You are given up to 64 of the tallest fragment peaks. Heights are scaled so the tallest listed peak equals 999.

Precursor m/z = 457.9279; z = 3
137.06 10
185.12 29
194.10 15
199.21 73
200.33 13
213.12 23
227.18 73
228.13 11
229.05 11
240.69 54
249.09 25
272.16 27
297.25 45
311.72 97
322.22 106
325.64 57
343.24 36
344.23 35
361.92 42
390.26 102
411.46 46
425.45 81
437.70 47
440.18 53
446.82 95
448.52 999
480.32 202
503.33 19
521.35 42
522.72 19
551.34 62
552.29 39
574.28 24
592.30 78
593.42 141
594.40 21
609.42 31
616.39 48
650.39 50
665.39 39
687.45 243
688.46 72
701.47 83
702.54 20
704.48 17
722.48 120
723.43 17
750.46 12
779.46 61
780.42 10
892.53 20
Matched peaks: 240.69 = y4++ | 297.25 = y5++ | 325.64 = b6++ | 361.92 = y6++ | 390.26 = b7++ | 411.46 = y7++ | 446.82 = b8++ | 480.32 = y4+ | 551.34 = b5+ | 593.42 = y5+ | 594.40 = y5+ iso1 | 609.42 = b11++ | 650.39 = b6+ | 722.48 = y6+ | 723.43 = y6+ iso1 | 779.46 = b7+ | 780.42 = b7+ iso1 | 892.53 = b8+
Candidates, best first:
1) GK(+8.01)VEEVELPVEK(+8.01) [99%]
Calculated mass: 1370.7628 Da | Matched intensity: 32% | Cleavages seen: 5 of 11 | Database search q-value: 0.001 | Neutral mass: 1370.762 Da

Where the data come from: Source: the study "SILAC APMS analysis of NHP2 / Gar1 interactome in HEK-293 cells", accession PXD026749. The sample comes from Homo sapiens. Experimental condition: strain: HEK293 Flp-In T-REx; material: GFP-Trap immunoprecipitate from whole-cell extract; treatment: doxycycline induction of GFP-tagged bait; time: 3 h induction; extract: SDS-PAGE gel slices, in-gel trypsin digest; mixed silac conditions: parental control cells (light), GFP-NHP2 (medium), GFP-GAR1 (heavy). Protein digestion was performed with trypsin. The instrument used was LTQ Orbitrap Elite. MS2 resolution: low (0.5 m/z tolerance).